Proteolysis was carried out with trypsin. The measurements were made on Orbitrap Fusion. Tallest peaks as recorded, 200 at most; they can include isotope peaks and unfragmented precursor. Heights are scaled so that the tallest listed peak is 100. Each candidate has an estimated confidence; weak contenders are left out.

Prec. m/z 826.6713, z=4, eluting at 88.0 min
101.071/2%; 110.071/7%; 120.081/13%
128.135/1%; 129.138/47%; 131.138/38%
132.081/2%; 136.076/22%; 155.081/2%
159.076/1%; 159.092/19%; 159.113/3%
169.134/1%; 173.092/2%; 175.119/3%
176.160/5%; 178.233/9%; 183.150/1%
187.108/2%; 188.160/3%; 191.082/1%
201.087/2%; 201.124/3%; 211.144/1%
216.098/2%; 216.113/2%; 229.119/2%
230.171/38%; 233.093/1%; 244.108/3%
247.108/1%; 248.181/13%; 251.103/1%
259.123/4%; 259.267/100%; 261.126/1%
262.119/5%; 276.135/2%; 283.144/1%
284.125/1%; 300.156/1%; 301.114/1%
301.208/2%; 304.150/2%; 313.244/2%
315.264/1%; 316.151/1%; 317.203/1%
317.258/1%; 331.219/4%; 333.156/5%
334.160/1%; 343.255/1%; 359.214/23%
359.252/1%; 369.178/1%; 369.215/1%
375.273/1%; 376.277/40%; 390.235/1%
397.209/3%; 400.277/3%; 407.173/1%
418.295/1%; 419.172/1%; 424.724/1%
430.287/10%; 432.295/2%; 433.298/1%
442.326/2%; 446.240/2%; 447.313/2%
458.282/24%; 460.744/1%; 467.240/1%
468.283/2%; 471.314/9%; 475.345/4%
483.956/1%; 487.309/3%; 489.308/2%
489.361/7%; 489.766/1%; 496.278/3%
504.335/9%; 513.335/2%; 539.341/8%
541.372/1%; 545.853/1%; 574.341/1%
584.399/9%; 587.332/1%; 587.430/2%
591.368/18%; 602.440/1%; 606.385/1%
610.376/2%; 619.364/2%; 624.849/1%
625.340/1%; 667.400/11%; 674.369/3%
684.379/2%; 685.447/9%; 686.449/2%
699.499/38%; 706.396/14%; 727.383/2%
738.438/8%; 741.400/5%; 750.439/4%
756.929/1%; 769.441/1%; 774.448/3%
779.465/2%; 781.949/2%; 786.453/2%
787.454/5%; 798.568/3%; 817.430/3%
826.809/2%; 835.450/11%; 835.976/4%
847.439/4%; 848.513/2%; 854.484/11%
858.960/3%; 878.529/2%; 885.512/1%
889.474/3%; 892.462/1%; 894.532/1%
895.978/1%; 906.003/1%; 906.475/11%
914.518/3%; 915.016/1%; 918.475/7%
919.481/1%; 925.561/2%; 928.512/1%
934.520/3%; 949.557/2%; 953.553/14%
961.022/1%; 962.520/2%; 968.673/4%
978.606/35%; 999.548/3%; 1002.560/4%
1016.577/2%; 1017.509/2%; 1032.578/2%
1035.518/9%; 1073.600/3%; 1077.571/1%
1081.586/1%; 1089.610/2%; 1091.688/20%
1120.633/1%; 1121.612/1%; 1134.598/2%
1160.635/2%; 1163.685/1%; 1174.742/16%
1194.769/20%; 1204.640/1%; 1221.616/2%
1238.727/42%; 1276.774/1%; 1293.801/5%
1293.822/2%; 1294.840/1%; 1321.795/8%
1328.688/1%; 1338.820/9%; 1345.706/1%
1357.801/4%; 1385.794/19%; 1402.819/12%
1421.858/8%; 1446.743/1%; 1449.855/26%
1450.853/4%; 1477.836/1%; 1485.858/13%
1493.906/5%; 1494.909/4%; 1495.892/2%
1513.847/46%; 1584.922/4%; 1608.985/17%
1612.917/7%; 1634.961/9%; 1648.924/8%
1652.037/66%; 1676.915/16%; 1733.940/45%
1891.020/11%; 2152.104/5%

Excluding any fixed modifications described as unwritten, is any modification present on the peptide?
Yes, the following: a TMT 6/10/11-plex tag on the N-terminus, a TMT 6/10/11-plex tag on K1, oxidation on M6 and a TMT 6/10/11-plex tag on K21.

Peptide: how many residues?
A total of 21 residues.

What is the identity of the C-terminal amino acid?
Lysine (K)

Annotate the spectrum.
376.277 is y1 +K[TMT6plex], 504.335 is y2 +Q, 591.368 is y3 +S, 706.396 is y4 +D, 906.475 is y6 +AE, 1035.518 is y7 +E, 1221.616 is y9 +SV, 587.430 is b1 +[TMT6plex]-K[TMT6plex], 432.295 is b3²⁺ +LY, 978.606 is b4 +D, 1091.688 is b5 +L, 1238.727 is b6 +M[Oxidation], 1385.794 is b7 +F, 1513.847 is b8 +Q, 1676.915 is b9 +Y, 1733.940 is b10 +G, 359.252 is y1-NH3, 487.309 is y2-NH3, 574.341 is y3-NH3, 817.430 is y5-H2O, 1017.509 is y7-H2O, 1321.795 is b7-CH4SO, 1449.855 is b8-CH4SO, 1612.917 is b9-CH4SO, 858.960 is b10-NH3²⁺, 2152.104 is b13-H2O, 1357.801 is a7, 1485.858 is a8, 1648.924 is a9, 300.156 is internal VEA, 316.151 is internal SVE, 407.173 is internal YGW, 101.071 is immonium Q, 120.081 is immonium F, 136.076 is immonium Y, 159.092 is immonium W, 230.171 is tag ion, 128.135 is tag reporter, 129.138 is tag reporter, 131.138 is tag reporter, 1450.853 is b8-CH4SO 13C

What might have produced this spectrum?
[TMT6plex]-K[TMT6plex]LYDLM[Oxidation]FQYGWYSVEAEDSQK[TMT6plex]
How sure: 0.90
Runners-up: none in contention
Further peaks fit a co-eluting peptide: [TMT6plex]-AVAITYTGDGGASQGDFYEGINFAGAYK[TMT6plex], 4+, precursor 826.17. Ions: 400.277 is b2, 471.314 is b3, 539.341 is y2, 584.399 is b4, 610.376 is y3, 667.400 is y4, 685.447 is b5, 738.438 is y5, 848.513 is b6, 949.557 is b7, 999.548 is y7, 1121.612 is b9